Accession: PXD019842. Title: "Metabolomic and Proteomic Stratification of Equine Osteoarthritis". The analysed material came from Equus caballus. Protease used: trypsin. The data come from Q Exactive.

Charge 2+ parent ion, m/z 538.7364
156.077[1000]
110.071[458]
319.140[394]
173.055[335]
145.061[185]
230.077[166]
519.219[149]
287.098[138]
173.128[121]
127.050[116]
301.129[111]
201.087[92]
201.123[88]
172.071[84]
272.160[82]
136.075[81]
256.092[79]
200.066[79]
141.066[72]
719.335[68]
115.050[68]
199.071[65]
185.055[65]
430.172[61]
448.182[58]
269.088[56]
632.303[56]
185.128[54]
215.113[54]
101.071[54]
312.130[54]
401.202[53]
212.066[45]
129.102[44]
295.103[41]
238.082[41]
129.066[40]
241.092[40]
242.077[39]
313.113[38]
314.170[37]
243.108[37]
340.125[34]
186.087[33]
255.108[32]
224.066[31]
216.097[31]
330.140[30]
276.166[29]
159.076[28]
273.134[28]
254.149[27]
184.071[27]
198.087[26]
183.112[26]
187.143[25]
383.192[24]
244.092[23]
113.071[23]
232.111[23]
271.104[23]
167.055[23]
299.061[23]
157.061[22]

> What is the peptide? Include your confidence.
- DGGGASLAEYH [99%]

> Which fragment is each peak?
{"101.071": "internal GA-CO", "110.071": "immonium H", "115.050": "internal GG", "129.066": "internal GA", "136.075": "immonium Y", "141.066": "internal AS-H2O", "145.061": "a2", "156.077": "y1", "159.076": "internal AS", "172.071": "internal GGG", "173.055": "b2", "173.128": "internal SL-CO", "183.112": "internal SL-H2O", "185.128": "internal LA", "186.087": "internal GGA", "198.087": "internal GAS-H2O", "201.087": "internal AE", "201.123": "internal SL", "212.066": "b3-H2O", "216.097": "internal GAS", "230.077": "b3", "243.108": "internal GGGA", "254.149": "internal ASL-H2O", "269.088": "b4-H2O", "272.160": "internal ASL", "287.098": "b4", "301.129": "y2-H2O", "314.170": "internal LAE", "319.140": "y2", "340.125": "b5-H2O", "401.202": "internal SLAE", "430.172": "y3-H2O", "448.182": "y3", "519.219": "y4", "632.303": "y5", "719.335": "y6"}

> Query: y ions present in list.
y1, y2, y3, y4, y5 and y6.